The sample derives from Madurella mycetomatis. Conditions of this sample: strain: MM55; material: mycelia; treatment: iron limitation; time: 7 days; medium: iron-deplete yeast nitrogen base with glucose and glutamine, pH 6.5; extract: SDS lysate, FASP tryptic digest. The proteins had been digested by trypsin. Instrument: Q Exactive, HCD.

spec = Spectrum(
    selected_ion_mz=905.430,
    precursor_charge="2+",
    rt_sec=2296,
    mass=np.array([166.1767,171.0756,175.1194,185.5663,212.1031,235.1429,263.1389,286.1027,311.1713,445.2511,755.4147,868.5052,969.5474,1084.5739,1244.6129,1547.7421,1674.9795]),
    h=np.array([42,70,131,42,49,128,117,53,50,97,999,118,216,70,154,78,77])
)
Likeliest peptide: VYSTDC(cam)DTLPNVGAAAR
Posterior probability: 0.90
Chemical formula: C75H120N22O28S
Theoretical neutral mass: 1808.8363 Da
Explained intensity: 85%
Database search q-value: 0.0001
Source protein: Probable beta-glucosidase btgE (MMYC01_206987, A0A175W4K7)
Position in protein: 294-310
Residues whose order the peaks leave open: V1-Y2, S3-D5, P10-V12, G13-A16
Peak labels: y(1) (175.12); int(PN) (212.10); a(2) (235.14); b(2) (263.14); int(PNV) (311.17); y(5) (445.25); y(8) (755.41); y(9) (868.51); y(10) (969.55); y(11) (1084.57); y(12) (1244.61)